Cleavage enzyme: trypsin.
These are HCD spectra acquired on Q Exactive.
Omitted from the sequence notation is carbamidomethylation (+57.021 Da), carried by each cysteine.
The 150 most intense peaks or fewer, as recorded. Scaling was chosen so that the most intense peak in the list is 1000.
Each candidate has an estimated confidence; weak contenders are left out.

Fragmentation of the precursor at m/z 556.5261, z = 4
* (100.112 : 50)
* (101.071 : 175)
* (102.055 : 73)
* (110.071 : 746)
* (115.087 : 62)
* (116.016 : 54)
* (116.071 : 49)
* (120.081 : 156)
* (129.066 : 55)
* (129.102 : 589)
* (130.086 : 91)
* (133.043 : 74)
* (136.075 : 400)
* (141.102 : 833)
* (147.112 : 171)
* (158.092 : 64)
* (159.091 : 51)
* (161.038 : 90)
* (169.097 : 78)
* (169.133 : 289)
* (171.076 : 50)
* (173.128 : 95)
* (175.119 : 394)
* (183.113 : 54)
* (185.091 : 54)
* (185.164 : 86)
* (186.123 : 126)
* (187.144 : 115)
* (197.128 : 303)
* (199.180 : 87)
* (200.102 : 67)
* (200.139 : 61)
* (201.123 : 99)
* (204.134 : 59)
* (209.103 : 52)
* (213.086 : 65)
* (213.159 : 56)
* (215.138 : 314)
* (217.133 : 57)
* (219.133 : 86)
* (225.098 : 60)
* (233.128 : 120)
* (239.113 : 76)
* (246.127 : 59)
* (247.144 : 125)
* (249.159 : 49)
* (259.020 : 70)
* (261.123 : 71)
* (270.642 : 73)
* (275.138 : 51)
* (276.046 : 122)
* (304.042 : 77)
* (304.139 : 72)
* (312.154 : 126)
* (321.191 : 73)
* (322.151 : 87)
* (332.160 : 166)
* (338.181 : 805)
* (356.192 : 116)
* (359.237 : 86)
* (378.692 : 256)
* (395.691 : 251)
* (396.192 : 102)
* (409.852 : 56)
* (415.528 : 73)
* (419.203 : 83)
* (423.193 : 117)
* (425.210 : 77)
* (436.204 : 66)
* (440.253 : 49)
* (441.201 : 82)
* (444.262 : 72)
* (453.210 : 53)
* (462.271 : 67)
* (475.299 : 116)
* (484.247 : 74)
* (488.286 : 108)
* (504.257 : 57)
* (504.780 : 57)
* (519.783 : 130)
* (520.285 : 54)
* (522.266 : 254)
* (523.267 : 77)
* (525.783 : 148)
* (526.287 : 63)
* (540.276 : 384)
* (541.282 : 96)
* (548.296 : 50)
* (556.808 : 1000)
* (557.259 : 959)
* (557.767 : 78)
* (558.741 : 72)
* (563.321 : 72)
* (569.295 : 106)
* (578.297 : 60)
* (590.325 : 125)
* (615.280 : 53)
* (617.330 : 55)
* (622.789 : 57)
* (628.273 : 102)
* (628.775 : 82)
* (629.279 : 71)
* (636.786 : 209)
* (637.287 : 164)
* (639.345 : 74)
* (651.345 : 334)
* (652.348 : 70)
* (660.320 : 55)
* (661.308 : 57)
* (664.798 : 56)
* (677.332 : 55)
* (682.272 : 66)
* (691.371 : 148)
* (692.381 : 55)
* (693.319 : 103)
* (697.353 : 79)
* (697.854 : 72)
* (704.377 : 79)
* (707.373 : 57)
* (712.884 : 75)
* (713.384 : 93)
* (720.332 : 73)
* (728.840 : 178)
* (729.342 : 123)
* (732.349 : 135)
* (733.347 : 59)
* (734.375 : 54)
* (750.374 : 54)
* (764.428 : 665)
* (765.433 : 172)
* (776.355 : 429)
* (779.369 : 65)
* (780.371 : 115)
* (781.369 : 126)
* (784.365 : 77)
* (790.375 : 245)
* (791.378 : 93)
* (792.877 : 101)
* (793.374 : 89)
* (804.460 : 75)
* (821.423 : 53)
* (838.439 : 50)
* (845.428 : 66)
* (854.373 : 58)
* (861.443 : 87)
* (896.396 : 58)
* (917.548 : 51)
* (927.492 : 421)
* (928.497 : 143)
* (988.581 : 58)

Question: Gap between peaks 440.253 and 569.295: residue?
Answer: The spacing of 129.042 matches glutamate (E), whose residue mass is 129.043.

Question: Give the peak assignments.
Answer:
338.181: y3-H2O
110.071: immonium H
136.075: immonium Y
540.276: y5
522.266: y5-H2O
636.786: b10^2
728.840: b12^2
101.071: immonium Q
637.287: b10^2 M+1
732.349: b6
312.154: int. PVD
729.342: b12^2 M+1
356.192: y3
569.295: b5
693.319: b11^2
628.273: b10-NH3^2
792.877: b13^2
201.123: y2-H2O
541.282: y5 M+1
793.374: b13^2 M+1
322.151: int. PSH
219.133: y2
628.775: b10-NH3^2 M+1
784.365: b13-NH3^2
523.267: y5-H2O M+1
425.210: y4-H2O
133.043: immonium C(cam)
639.345: y6
720.332: b12-NH3^2
270.642: y5^2
102.055: immonium E
304.139: int. PSH-H2O
629.279: b10-NH3^2 M+2
733.347: b6 M+1
750.374: y7-NH3
821.423: y8-NH3
838.439: y8
440.253: b4

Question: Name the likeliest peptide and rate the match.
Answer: KPVDEYKDCHLAQVPSHTV
Match confidence: high

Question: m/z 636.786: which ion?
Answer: m/z 636.786 is b10^2: the first 10 residues (KPVDEYKDCH), charge 2+.

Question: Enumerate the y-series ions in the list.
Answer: y2, y3, y5, y6 and y8.

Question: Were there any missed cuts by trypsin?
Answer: 1: after K7.